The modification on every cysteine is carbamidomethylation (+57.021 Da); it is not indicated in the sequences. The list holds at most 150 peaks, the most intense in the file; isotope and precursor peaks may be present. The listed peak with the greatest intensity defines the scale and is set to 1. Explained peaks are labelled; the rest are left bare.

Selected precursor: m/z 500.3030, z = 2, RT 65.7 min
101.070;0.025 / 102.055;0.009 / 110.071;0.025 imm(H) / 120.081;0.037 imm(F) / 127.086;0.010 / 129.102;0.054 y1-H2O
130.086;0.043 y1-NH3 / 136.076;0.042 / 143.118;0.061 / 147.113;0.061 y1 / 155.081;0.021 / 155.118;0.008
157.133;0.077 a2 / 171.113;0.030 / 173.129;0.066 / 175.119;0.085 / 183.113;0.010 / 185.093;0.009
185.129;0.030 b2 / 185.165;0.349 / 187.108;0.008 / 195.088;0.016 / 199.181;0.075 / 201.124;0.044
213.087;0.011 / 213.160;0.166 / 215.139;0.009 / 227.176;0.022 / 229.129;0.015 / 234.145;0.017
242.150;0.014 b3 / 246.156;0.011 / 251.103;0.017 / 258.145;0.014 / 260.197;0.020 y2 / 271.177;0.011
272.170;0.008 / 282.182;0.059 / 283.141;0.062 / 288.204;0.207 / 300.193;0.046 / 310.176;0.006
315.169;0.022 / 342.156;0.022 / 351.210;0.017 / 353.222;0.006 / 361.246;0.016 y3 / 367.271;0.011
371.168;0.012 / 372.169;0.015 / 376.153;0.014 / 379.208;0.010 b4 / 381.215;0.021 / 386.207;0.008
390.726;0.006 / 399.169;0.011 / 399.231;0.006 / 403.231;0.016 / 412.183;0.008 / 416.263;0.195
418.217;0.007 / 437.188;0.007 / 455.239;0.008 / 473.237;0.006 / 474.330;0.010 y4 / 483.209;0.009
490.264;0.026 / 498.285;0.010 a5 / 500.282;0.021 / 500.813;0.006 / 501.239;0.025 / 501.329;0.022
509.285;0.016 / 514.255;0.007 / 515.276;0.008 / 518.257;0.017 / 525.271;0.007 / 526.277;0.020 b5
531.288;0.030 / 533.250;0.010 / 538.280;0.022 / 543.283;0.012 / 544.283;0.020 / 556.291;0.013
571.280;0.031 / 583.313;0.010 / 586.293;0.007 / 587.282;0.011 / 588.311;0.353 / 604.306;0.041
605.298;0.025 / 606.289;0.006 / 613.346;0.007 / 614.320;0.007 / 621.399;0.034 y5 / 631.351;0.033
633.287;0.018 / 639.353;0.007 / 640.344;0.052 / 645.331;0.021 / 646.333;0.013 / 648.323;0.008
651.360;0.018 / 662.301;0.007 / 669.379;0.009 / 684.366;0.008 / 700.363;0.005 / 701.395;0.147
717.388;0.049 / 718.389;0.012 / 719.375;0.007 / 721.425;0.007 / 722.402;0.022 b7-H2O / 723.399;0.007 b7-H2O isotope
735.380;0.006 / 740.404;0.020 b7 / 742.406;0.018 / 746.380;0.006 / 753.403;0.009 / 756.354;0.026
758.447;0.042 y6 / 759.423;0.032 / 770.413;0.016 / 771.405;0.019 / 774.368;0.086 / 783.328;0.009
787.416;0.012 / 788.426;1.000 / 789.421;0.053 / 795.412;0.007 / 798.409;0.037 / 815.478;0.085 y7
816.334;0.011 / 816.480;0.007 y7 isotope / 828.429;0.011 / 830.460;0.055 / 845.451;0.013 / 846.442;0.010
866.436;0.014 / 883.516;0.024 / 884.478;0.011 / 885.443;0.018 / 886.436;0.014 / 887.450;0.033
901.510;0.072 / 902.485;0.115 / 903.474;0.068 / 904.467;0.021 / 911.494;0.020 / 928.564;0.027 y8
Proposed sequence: ALGHFITIK [90%]
Chemical formula: C48H78N12O11
Calculated mass: 998.5913 Da
Precursor error: +0.1 ppm
Bonds covered: 8 of 8
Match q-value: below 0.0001
From protein: Uncharacterized protein (g.46429, A0A1B6GD24)
Order taken from the database: none
Likely also present: VLSIGDGIAR, 2+, precursor 500.79. Ions: y1 175.12, b2 213.16, y2 246.16, b3 300.19, y4 416.26, y5 531.29, y6 588.31, y7 701.40, y8 788.43, y9 901.51

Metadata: Experimental condition: organism: Cuerna striata; material: spermatostyles (pooled from several males); extract: SDS-PAGE gel slice, in-gel tryptic digest; fraction: gel slice 2. Protease used: trypsin. Data were collected on Orbitrap Fusion Lumos.